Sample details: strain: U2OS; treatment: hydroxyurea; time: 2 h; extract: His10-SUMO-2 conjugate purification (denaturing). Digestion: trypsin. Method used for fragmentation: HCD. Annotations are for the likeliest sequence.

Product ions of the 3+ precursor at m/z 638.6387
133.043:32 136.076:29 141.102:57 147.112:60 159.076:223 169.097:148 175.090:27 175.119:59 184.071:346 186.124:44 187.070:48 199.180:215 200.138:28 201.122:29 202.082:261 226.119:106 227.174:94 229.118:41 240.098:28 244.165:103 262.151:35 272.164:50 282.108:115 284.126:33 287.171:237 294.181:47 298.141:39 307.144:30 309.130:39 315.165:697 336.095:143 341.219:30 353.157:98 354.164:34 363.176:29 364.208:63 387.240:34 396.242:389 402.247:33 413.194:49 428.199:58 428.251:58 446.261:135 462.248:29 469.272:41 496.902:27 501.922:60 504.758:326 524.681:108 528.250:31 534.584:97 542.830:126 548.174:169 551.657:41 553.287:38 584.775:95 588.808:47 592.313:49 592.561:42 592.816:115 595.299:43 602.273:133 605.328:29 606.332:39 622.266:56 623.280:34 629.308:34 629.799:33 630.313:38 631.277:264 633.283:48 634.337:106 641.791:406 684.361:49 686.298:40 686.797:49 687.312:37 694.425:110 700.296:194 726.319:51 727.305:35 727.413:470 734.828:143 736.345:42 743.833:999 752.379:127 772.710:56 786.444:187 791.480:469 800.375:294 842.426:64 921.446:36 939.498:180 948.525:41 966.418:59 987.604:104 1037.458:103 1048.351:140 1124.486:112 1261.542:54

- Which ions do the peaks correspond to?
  {"147.112": "y1", "446.261": "y4", "634.337": "y6", "966.418": "y9", "1037.458": "y10", "1124.486": "y11", "1261.542": "y12", "631.277": "y12++", "743.833": "y14++", "800.375": "y15++", "202.082": "b2", "315.165": "b3", "428.251": "b4", "734.828": "b14++", "622.266": "y12-H2O++", "686.298": "y13-H2O++", "686.797": "y13-NH3++", "184.071": "b2-H2O", "726.319": "b14-NH3++", "287.171": "a3", "353.157": "internal QHS", "363.176": "internal PQH", "133.043": "immonium C(cam)"}

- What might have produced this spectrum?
  (+43.01)-SALIPQHSAGC(+57.02)DSTPTTK
ID confidence: near certain
Next best: -

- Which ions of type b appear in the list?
  b2, b3, b4 and b14.

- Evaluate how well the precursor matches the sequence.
  The error is -0.3 ppm relative to the theoretical m/z of 638.6389.

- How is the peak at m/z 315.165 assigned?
  The peak at m/z 315.165 is b3: the first 3 residues (SAL), charge 1+.

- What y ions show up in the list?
  y1, y4, y6, y9, y10, y11, y12, y14 and y15.